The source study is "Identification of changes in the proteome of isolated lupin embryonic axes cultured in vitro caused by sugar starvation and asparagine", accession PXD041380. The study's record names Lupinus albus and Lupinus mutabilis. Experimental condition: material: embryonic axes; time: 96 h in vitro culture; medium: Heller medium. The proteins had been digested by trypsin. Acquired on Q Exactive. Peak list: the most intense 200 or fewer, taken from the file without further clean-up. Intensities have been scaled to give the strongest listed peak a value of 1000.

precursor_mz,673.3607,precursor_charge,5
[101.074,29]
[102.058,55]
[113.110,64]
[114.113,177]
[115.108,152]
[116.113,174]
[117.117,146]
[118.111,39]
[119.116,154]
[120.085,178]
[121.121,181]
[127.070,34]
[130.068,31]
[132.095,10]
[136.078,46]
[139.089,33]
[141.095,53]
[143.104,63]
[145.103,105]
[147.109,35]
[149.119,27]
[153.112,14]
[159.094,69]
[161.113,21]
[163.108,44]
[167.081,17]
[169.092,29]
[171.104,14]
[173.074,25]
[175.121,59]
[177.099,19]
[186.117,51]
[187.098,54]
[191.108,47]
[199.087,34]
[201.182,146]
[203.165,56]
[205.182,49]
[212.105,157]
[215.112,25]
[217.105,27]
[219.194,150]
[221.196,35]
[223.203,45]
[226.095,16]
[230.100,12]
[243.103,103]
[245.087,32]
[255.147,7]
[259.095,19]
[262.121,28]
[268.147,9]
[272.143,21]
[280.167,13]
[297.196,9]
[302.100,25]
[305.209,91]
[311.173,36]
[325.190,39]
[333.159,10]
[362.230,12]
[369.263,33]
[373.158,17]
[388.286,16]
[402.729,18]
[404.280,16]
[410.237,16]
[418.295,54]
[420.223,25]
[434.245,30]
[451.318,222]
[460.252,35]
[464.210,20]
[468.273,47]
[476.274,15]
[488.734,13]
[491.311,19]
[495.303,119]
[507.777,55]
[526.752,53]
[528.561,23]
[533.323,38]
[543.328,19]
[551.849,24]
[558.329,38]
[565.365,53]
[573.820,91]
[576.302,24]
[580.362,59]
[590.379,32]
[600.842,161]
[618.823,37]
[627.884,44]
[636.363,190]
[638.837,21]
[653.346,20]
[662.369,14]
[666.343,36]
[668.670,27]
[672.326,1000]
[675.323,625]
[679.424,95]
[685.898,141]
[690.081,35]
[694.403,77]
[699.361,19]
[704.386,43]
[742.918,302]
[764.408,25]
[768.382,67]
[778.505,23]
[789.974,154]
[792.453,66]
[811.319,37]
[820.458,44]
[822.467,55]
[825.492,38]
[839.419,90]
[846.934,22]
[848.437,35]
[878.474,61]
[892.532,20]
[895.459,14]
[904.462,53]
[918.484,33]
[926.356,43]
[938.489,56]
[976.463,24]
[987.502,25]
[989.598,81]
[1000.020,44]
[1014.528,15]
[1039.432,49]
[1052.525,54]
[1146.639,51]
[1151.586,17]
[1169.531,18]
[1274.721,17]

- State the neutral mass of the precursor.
  First m/z − 1.00728, then × 5: 3361.767 Da.

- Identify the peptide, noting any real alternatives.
  [+304.2054]-K[+304.2054]YGQDAVNVGDEGGFAPNIQENK[+304.2054] (99%)

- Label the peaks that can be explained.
  tag reporter at 113.110, tag reporter at 114.113, tag reporter at 115.108, tag reporter at 116.113, tag reporter at 117.117, tag reporter at 118.111, tag reporter at 119.116, tag reporter at 121.121, immonium Y at 136.078, int(GDE) at 302.100, b1^2 at 369.263, y4-18^2 at 402.729, y1 at 451.318, y5^2 at 468.273, b4^2 at 543.328, y2 at 565.365, y7^2 at 573.820, b5^2 at 600.842, b6^2 at 636.363, b7^2 at 685.898, y3 at 694.403, b8^2 at 742.918, b9^2 at 792.453, y4 at 822.467, b11^2 at 878.474, b14^2 at 1000.020, y7 at 1146.639

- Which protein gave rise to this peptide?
  phosphopyruvate hydratase (Lalb_Chr01g0018351, A0A6A4R4F9, Lupinus albus), residues 208 to 230; number of other genes with the same peptide: 5.

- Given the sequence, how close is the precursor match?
  The deviation from the calculated m/z of 673.3607 is 0.0 ppm.

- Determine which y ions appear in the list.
  y1, y2, y3, y4, y5 and y7.

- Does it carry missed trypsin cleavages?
  1 missed: after K1.